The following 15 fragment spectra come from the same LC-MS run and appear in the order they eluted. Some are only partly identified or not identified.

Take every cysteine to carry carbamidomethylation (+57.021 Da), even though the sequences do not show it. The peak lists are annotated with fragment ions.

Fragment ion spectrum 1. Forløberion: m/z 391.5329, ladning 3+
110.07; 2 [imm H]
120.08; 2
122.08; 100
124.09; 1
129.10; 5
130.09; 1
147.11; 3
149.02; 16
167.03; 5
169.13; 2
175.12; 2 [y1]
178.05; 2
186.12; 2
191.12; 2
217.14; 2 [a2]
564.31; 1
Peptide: IMSSAQDHKR (low, 60%); none of these (low, 40%)

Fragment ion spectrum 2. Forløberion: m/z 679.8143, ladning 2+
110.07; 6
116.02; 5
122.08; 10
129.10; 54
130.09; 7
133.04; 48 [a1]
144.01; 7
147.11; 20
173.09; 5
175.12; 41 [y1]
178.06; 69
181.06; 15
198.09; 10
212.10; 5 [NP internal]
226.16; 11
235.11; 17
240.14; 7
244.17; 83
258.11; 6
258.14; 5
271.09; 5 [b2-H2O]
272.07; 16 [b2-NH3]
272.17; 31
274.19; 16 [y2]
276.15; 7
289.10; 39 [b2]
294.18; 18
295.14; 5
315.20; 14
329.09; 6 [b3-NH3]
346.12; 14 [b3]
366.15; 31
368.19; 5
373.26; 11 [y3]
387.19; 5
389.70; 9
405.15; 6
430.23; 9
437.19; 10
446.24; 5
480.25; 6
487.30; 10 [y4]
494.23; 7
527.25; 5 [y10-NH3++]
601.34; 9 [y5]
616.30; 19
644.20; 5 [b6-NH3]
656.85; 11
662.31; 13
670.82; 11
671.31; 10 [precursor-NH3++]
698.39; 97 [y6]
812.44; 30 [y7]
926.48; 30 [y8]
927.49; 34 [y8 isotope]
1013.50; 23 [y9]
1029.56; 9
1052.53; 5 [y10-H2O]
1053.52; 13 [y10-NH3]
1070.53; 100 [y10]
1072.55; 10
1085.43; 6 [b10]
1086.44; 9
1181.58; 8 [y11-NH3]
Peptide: CQGSNNPNNVVR (very high, 99%)

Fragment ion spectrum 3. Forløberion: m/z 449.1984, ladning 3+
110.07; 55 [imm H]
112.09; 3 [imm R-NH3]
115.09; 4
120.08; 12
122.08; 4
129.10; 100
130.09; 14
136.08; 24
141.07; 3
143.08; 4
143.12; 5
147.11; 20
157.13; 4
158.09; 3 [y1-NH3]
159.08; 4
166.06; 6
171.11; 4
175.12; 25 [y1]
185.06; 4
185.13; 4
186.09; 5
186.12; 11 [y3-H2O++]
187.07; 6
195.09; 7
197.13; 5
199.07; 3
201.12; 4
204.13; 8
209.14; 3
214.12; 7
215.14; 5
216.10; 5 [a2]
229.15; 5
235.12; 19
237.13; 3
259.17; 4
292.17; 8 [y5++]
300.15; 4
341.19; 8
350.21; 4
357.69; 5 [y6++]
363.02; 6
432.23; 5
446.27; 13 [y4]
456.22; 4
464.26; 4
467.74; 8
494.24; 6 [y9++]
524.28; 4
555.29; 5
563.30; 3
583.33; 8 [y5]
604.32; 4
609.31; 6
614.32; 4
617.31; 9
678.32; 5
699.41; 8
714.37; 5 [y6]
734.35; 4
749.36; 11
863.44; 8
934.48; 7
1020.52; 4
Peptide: NEDSGEMHGLTR (high, 90%)
Likely also present: TKPHVNVGTIGHVDHGK/4 at m/z 449.74, with y1 147.11, y2 204.13, y3 341.19, y4 456.22, b4 464.26, y5 555.29, y7 749.36, y10 1020.52

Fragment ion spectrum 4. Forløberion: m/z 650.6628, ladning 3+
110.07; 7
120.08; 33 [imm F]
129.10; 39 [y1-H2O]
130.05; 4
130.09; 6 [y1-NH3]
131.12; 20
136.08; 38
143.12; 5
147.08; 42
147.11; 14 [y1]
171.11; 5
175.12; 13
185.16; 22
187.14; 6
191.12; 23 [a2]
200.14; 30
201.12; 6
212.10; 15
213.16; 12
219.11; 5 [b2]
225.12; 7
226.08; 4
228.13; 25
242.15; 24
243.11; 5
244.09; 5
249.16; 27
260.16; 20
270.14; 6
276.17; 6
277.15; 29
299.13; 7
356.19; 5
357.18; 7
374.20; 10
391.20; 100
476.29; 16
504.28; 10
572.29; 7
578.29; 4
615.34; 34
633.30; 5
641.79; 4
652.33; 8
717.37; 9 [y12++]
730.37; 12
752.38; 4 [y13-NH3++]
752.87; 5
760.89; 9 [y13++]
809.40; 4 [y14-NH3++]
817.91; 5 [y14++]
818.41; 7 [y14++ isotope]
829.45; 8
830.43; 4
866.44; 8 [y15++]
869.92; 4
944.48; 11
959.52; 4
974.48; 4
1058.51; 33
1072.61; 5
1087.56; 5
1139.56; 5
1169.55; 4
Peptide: AFPNSPDENFSQKVNKK (high, 90%)

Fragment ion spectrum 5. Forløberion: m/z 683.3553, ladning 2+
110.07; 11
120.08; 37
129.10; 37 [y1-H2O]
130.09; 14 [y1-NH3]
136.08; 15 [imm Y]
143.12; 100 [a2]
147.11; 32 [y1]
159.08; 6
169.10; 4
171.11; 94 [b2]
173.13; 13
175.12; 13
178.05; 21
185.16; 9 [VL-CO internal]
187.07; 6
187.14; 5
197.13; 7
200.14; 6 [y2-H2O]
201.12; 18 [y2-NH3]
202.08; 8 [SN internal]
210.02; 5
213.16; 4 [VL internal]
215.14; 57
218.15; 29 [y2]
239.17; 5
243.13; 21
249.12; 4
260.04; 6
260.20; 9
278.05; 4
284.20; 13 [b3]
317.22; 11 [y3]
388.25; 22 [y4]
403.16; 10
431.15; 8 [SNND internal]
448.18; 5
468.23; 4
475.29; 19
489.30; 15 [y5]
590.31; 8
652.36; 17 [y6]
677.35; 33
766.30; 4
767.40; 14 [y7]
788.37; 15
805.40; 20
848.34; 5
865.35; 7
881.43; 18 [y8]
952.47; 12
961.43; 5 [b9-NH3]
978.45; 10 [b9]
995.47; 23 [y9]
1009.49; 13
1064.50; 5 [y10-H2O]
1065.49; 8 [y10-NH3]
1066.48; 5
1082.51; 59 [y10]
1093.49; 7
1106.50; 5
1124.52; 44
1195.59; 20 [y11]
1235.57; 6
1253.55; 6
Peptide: AVLSNNDYTAVAK (very high, 99%)
Likely also present: LENGFQSDSGALK/2 at m/z 683.33, with b2 243.13, y2 260.20, y5 475.29, y6 590.31, y7 677.35, y8 805.40, y9 952.47, y10 1009.49

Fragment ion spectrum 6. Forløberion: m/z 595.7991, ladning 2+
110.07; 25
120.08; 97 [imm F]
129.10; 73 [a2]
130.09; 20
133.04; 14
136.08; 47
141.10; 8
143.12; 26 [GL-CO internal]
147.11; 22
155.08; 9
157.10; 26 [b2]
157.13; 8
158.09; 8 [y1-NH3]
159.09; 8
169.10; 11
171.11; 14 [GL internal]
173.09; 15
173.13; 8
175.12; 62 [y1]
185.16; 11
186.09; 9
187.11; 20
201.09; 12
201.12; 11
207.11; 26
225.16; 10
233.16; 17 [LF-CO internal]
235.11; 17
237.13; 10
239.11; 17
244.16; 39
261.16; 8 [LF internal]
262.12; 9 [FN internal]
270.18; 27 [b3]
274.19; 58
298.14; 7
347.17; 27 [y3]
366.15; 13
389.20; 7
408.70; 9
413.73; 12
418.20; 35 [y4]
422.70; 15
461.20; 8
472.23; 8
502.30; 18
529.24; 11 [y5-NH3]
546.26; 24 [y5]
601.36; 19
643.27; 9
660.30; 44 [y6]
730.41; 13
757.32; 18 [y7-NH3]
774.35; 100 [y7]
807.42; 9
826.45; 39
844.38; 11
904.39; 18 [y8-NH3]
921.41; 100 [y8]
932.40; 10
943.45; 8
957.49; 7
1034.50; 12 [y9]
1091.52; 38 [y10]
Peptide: VGLFNNQAGDR (very high, 99%)

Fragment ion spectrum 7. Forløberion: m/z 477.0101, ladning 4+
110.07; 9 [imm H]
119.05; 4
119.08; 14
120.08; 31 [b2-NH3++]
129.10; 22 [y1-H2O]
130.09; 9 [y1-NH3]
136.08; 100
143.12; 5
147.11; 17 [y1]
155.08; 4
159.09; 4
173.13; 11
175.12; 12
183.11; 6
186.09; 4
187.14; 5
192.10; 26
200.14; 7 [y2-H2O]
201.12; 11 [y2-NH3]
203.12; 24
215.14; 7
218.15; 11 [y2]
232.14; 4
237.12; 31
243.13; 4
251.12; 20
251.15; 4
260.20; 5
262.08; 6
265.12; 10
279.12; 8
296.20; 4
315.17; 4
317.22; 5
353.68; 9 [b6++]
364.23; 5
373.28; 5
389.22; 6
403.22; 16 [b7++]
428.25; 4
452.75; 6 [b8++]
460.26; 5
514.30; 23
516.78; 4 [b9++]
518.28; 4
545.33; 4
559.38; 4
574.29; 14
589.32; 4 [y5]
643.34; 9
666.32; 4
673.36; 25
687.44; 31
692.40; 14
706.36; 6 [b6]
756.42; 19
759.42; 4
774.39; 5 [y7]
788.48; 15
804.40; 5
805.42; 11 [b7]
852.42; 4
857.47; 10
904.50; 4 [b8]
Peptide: VRHPSEVVQVGQELEAK (very high, 99%)

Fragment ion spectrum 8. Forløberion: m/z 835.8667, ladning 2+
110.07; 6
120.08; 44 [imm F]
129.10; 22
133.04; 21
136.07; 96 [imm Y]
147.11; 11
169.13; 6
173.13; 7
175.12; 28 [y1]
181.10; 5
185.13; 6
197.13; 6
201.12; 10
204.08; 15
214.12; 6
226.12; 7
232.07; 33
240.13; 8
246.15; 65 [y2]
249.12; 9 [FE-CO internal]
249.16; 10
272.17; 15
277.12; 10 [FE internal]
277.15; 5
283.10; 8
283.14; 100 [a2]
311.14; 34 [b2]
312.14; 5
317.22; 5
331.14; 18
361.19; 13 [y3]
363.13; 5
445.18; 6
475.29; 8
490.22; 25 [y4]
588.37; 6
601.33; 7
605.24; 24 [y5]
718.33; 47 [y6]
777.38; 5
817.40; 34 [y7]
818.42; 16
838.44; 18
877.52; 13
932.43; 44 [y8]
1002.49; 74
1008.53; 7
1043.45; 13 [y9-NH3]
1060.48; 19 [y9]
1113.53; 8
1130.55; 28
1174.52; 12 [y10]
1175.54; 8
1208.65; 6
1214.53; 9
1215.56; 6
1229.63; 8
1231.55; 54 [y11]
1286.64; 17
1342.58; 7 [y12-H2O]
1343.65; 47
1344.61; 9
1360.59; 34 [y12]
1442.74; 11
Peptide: YFEGNQDVLDEDAR (very high, 99%)

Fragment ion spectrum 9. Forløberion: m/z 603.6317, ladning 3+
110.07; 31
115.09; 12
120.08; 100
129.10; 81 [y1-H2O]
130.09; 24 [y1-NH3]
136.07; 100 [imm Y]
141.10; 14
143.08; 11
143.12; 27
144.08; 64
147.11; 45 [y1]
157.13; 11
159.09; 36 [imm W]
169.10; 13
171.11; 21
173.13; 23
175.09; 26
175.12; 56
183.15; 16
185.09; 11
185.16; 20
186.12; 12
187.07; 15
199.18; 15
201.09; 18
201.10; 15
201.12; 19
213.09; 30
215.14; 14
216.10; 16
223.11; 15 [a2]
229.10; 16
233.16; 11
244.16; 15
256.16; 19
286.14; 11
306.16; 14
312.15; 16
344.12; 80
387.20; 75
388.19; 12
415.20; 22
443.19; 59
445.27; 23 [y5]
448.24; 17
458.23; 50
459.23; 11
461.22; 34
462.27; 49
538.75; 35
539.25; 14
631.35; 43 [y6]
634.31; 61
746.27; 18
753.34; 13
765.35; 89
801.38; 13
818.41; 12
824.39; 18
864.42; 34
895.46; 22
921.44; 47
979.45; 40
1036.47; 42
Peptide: YSNTPTATENVWGAGLK (low, 60%); none of these (low, 40%)

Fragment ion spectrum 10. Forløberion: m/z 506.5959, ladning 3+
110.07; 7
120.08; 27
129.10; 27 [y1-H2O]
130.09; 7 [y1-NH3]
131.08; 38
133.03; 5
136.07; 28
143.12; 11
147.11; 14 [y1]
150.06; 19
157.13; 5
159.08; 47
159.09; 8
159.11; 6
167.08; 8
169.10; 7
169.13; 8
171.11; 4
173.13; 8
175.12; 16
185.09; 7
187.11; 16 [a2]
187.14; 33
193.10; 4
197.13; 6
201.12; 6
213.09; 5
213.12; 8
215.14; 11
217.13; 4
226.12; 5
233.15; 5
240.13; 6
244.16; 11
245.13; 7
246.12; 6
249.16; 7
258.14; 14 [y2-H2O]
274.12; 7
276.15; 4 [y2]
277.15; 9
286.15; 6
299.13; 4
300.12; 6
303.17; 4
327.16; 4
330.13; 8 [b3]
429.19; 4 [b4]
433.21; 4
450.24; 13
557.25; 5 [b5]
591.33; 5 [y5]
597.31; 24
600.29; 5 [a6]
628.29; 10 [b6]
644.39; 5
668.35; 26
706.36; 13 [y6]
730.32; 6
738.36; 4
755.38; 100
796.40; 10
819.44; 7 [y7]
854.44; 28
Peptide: VDDVQAAIDTTIEK (high, 90%)

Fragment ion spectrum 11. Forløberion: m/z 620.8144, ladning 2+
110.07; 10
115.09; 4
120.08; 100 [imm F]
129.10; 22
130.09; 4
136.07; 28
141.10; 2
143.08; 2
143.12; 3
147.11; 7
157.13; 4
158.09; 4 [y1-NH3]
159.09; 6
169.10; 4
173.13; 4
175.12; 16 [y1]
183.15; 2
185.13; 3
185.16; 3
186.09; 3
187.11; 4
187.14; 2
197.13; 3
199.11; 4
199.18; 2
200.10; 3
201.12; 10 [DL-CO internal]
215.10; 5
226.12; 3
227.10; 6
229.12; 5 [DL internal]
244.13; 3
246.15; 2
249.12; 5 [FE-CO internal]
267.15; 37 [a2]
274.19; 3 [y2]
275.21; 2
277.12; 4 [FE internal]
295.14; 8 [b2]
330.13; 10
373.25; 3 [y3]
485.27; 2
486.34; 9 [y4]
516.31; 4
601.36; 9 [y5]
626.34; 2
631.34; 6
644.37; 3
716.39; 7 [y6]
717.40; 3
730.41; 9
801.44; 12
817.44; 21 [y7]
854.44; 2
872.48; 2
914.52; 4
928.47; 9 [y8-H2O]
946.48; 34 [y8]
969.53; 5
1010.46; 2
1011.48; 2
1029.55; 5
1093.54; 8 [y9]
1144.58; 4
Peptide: FFETDDLVVR (very high, 99%)

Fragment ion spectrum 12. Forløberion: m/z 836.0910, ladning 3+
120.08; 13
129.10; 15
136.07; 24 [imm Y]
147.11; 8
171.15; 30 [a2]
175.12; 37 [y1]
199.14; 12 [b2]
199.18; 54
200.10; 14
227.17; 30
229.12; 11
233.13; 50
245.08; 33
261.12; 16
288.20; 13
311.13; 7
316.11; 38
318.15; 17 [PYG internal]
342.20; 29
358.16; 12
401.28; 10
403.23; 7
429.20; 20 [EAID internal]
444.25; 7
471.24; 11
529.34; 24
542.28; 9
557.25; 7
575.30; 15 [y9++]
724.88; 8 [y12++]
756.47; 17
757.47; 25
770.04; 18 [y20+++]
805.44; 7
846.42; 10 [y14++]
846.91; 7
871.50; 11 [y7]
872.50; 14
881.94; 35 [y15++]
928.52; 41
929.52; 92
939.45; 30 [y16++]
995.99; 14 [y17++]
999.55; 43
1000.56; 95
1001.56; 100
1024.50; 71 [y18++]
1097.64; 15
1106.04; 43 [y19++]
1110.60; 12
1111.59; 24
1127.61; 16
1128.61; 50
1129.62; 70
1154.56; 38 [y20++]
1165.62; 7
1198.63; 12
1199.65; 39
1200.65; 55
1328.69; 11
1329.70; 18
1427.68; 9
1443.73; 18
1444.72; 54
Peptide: VVPYGLDANEAIDYDRVEQLAR (very high, 99%)
Likely also present: LLDEAQAGDNIGALLR/2 at m/z 834.95, with b2 227.17, y2 288.20, b3 342.20, y3 401.28, b4 471.24, y5 529.34, b5 542.28, y7 756.47, y9 928.52, y10 999.55, y11 1127.61

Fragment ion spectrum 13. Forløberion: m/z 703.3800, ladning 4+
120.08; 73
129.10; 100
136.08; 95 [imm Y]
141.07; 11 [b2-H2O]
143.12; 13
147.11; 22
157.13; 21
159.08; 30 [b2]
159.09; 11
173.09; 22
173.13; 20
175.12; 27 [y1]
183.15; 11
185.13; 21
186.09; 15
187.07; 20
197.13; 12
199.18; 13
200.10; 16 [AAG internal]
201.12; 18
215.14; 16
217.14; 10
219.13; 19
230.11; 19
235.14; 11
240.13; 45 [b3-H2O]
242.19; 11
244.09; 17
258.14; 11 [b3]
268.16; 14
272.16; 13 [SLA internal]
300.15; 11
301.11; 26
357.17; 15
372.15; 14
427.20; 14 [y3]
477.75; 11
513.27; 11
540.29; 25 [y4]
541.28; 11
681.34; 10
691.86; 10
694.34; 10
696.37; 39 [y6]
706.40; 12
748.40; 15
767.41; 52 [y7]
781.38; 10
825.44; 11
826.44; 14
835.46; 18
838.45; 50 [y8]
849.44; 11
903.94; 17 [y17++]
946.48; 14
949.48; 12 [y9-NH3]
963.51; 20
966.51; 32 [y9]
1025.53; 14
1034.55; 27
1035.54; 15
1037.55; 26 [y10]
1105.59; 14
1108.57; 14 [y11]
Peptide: GTVYSLALKAPLTEEEAAQAAGVLHDR (high, 90%)
Likely also present: DANAAQEAFDILK/2 at m/z 703.35, with y1 147.11, b2 187.07, b3 301.11, b4 372.15, y7 835.46, y8 963.51, y9 1034.55, y10 1105.59

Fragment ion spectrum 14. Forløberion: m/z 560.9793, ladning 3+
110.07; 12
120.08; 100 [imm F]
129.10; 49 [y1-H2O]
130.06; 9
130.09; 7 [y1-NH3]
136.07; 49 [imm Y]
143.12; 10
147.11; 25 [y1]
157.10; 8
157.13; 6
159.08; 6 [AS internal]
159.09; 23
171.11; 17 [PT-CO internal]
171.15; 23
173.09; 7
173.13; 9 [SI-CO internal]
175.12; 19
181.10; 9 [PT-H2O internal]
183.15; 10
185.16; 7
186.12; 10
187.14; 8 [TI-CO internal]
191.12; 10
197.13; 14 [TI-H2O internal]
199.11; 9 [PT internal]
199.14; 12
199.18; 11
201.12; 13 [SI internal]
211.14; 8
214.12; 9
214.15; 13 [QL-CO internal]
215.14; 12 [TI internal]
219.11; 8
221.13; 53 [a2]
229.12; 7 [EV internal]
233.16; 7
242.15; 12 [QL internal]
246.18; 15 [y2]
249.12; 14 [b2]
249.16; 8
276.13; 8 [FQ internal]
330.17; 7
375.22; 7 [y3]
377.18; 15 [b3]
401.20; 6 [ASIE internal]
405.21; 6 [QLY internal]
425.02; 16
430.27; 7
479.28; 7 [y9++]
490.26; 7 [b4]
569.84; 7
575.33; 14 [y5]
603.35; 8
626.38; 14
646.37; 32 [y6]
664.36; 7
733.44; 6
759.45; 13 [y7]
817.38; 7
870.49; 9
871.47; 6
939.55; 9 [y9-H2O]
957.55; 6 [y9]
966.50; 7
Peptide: TFQLYAPTIASIEVK (very high, 99%)

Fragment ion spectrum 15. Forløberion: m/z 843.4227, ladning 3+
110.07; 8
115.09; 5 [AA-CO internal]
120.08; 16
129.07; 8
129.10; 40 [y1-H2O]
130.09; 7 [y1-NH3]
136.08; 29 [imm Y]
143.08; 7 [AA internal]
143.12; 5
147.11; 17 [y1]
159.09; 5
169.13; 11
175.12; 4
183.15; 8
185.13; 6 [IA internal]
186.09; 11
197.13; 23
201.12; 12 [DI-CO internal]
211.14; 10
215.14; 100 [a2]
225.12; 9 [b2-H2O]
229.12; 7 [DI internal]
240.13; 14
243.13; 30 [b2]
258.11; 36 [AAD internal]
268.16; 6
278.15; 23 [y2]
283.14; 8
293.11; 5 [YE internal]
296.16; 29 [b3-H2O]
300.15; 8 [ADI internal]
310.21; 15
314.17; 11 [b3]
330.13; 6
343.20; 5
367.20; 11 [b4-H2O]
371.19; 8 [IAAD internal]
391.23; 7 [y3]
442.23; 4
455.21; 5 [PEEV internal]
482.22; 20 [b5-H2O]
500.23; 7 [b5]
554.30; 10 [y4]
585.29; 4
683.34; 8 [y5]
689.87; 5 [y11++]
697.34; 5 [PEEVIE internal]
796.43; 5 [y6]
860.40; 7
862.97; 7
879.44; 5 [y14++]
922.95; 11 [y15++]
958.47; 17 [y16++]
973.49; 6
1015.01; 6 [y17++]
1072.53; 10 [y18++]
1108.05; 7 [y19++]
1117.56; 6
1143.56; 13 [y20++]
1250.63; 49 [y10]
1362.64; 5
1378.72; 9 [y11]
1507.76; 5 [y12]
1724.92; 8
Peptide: EIAADIASSYEKPEEVIEYIMK (very high, 99%)

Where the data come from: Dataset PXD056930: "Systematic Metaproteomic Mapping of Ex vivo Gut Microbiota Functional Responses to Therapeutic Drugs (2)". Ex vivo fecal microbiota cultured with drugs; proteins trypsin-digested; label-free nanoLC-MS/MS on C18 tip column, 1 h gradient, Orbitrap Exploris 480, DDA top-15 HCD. Sample conditions: organism: human gut metagenome; material: feces (ex vivo cultured gut microbiota). Digestion: trypsin. Note that the data were acquired on Orbitrap Exploris 480 with HCD fragmentation.